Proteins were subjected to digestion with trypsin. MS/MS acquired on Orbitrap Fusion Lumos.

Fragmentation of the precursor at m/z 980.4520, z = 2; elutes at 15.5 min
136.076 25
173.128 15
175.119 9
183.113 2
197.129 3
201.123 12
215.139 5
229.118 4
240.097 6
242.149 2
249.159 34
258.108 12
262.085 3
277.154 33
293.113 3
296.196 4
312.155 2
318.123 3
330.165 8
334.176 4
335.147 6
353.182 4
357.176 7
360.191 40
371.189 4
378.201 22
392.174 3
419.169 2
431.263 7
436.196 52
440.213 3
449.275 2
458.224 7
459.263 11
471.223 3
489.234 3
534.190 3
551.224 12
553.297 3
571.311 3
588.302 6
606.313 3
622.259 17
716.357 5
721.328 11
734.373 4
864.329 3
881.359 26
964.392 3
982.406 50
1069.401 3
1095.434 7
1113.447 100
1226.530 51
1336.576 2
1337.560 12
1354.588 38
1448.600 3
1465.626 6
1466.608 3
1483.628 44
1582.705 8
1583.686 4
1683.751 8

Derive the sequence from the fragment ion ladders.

The 2+ precursor ion, m/z 980.4520, has neutral mass 1958.889 Da.

y fragments, read from the C-terminus, starting with one water and one proton (19.018):
y1 175.119: +156.101 = R
y2 335.147: +160.028 = C(+57.02)
y3 436.196: +101.049 = T
y4 551.224: +115.028 = D
y5 622.259: +71.035 = A
y6 721.328: +99.069 = V
y7 881.359: +160.031 = C(+57.02)
y8 982.406: +101.047 = T
y9 1113.447: +131.041 = M
y10 1226.530: +113.083 = L/I
y11 1354.588: +128.058 = Q
y12 1483.628: +129.040 = E
y13 1582.705: +99.077 = V
y14 1683.751: +101.046 = T
Delta (MH+ - last y): 276.15 = perhaps L/I + Y (order unknown)

From the N-terminus, the b series, with one proton (1.007) as its origin:
b2 277.154: +276.147 = perhaps L/I + Y (order unknown)
b3 378.201: +101.047 = T
b5 606.313: +228.112 = perhaps D + L/I, or E + V, or M + P (order unknown)
b6 734.373: +128.060 = Q

Together the steps give <gap 276.147>TVEQLMTC[+57.0215]VADTC[+57.0215]R, with each open stretch written as its mass. L is written for L/I.

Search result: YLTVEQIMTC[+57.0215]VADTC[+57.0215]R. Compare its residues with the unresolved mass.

Gap 276.147 -> YL (276.147)
Whole peptide: calculated 1958.890 Da, measured 1958.889.

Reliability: 99%
Assignments: y1 at 175.119 | y2 at 335.147 | y3 at 436.196 | y4 at 551.224 | y5 at 622.259 | y6 at 721.328 | y7 at 881.359 | y8 at 982.406 | y9 at 1113.447 | y10 at 1226.530 | y11 at 1354.588 | y12 at 1483.628 | y13 at 1582.705 | y14 at 1683.751 | b2 at 277.154 | b3 at 378.201 | b5 at 606.313 | b6 at 734.373 | y2-17 at 318.123 | y3-17 at 419.169 | y7-17 at 864.329 | y8-18 at 964.392 | y9-18 at 1095.434 | y11-18 at 1336.576 | y11-17 at 1337.560 | y12-18 at 1465.626 | y12-17 at 1466.608 | b3-18 at 360.191 | b4-18 at 459.263 | b5-18 at 588.302 | b6-18 at 716.357 | a2 at 249.159 | TV-28 internal at 173.128 | TV-18 internal at 183.113 | LT-18 internal at 197.129 | TV internal at 201.123 | LT internal at 215.139 | VE internal at 229.118 | EQ-18 internal at 240.097 | QI internal at 242.149 | EQ internal at 258.108 | TC[+57.0215] internal at 262.085 | TVE-18 internal at 312.155 | TVE internal at 330.165 | EQI-18 internal at 353.182 | VEQ internal at 357.176 | EQI internal at 371.189 | TVEQ internal at 458.224 | Imm-Y at 136.076